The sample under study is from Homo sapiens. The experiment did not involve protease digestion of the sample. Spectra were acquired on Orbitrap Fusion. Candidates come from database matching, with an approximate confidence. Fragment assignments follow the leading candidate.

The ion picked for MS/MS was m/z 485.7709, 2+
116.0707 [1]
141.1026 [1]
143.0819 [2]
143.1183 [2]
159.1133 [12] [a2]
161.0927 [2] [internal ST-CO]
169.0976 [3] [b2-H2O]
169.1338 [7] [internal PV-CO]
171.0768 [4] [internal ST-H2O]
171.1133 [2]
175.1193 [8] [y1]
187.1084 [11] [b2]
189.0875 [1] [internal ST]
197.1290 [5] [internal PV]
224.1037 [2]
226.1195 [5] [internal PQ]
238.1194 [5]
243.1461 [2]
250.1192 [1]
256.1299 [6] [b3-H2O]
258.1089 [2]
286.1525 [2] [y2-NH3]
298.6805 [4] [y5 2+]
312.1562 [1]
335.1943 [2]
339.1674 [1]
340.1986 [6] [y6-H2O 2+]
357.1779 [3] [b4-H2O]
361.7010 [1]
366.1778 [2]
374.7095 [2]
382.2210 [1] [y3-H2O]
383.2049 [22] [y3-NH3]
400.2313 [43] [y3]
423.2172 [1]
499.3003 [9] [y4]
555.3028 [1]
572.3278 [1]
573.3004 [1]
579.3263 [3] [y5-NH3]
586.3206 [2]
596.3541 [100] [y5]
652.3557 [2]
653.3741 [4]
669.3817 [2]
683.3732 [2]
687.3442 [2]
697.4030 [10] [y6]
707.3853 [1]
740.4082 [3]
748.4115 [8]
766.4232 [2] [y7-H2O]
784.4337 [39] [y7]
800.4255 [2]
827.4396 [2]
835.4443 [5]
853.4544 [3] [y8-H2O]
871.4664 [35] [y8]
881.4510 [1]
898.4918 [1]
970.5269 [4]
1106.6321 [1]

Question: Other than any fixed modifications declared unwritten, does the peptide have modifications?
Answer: No, none.

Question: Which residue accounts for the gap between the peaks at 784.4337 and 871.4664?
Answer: The gap equals 87.0327 and corresponds to serine (S), which has a residue mass of 87.0320.

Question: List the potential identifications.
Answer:
1) VSSTPVPQR (0.99)